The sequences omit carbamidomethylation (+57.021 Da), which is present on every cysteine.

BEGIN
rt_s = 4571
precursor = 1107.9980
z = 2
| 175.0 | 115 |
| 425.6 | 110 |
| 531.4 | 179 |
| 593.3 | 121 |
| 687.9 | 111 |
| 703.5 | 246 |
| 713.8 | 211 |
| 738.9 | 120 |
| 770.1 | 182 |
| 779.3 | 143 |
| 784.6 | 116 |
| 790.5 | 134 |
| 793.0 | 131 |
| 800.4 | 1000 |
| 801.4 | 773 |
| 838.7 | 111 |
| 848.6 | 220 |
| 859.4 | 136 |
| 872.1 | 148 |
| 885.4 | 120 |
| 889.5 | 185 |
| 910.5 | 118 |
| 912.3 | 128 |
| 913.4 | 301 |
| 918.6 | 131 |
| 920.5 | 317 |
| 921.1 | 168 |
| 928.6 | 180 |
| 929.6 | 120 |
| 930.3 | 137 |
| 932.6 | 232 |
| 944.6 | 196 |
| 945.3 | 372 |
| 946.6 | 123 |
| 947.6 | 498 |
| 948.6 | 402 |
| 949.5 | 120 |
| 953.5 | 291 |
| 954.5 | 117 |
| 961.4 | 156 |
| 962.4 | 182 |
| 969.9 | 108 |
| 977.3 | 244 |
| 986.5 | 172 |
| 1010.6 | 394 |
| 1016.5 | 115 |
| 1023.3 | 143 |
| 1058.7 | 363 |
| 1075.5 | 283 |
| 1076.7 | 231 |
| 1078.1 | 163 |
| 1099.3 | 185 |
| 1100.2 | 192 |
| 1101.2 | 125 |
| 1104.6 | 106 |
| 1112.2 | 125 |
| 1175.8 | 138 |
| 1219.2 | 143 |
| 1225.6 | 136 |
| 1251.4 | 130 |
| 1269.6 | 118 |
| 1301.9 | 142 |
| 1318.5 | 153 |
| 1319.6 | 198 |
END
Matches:
1) GESSSYQGTGSVQFPGDQDLR (90%)
Chemical formula: C92H139N27O37
Monoisotopic mass: 2213.9825 Da
Mass error: -0.5 ppm
Intensity explained: 24%
Bond coverage: 8 of 20
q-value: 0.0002
Source protein: Cyclin-dependent kinase 12 (CDK12, Q9NYV4)
Measured neutral mass: 2213.981 Da
Peptide ends: one end was not made by the enzyme
Fragment matches: y7 = 800.4, y8 = 947.6, y9 = 1075.5, y6 = 703.5, parent-H2O^2 = 1099.3, y4 = 531.4, y12 = 1318.5, b8-NH3 = 779.3, b11-H2O = 1023.3, b6-H2O = 593.3, y14^2 = 738.9, y1 = 175.0

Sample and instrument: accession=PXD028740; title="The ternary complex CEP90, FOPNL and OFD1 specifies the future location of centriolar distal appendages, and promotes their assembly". Sample source (organism): Homo sapiens. Sample conditions: strain: HEK293 Flp-In T-REx; material: centrosome-nucleus complexes; extract: streptavidin pull-down (BioID). Protease: trypsin. Fragmentation by CID; spectra measured on Orbitrap Fusion. Fragment tolerance: 0.5 m/z.